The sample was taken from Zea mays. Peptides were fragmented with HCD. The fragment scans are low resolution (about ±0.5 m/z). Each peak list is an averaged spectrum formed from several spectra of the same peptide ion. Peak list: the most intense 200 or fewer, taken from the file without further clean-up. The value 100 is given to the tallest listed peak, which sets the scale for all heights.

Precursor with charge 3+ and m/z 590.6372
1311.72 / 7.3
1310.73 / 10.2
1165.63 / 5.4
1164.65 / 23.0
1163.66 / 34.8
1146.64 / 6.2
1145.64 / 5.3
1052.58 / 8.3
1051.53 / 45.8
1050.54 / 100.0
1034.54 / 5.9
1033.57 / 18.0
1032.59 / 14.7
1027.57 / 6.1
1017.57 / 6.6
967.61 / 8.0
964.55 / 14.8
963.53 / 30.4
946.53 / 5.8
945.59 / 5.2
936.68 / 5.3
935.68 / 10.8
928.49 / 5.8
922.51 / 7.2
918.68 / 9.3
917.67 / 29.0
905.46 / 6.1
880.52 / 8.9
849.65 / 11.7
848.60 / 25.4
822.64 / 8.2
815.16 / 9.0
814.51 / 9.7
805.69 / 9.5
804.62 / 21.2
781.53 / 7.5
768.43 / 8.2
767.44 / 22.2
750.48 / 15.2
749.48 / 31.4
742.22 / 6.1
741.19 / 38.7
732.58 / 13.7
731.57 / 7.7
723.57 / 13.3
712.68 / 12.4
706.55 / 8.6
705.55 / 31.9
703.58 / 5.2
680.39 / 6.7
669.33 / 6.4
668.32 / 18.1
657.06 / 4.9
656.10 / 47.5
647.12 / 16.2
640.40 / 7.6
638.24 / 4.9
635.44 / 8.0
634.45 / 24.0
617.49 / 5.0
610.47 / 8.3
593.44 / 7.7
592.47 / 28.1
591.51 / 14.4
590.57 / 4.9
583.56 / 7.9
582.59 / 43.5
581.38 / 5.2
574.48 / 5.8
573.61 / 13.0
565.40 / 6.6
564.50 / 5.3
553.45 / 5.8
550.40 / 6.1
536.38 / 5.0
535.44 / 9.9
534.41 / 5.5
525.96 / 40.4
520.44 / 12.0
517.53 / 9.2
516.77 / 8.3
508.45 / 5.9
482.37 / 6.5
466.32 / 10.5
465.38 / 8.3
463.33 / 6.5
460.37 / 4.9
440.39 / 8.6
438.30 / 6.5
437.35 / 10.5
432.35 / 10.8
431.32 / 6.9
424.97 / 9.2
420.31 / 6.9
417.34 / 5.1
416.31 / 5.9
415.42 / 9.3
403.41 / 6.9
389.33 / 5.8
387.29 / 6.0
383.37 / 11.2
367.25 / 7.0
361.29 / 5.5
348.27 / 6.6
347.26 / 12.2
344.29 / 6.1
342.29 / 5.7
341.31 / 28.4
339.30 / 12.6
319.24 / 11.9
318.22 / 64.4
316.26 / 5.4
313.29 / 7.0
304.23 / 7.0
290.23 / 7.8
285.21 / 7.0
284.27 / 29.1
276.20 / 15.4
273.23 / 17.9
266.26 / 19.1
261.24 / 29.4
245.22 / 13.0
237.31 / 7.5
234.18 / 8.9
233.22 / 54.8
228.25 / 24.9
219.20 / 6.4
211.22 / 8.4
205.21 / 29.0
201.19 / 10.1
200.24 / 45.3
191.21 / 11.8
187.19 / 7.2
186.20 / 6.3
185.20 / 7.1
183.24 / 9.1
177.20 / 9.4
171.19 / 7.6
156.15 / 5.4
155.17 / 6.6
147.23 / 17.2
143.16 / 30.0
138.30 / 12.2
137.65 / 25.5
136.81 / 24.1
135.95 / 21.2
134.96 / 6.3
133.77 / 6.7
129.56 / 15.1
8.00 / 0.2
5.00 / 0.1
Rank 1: AAFGLFLSDVDNHVHK (99%)
Modifications: none
Elemental formula: C81H120N22O23
Calculated mass: 1768.8897 Da
Bond coverage: 14 of 15
Fragment annotation: 1050.54 y9, 656.10 y11++, 1051.53 y9 13C, 582.59 y10++, 525.96 y9++, 741.19 y13++, 1163.66 y10, 749.48 y6, 963.53 y8, 143.16 b2, 284.27 y2, 848.60 y7, 634.45 y5, 1164.65 y10 13C, 266.26 y2-H2O, 1033.57 y9-NH3, 147.23 y1, 750.48 y6 13C, 964.55 y8 13C, 1032.59 y9-H2O, 712.68 y12++, 347.26 b4, 520.44 y4, 849.65 y7 13C, 383.37 y3, 432.35 a5, 1310.73 y11, 814.51 y14++, 424.97 y7++, 635.44 y5 13C, 290.23 b3, 1311.72 y11 13C, 922.51 b9, 482.37 y8++, 1146.64 y10-NH3, 1034.54 y9-NH3 13C, 946.53 y8-NH3, 1145.64 y10-H2O, 460.37 b5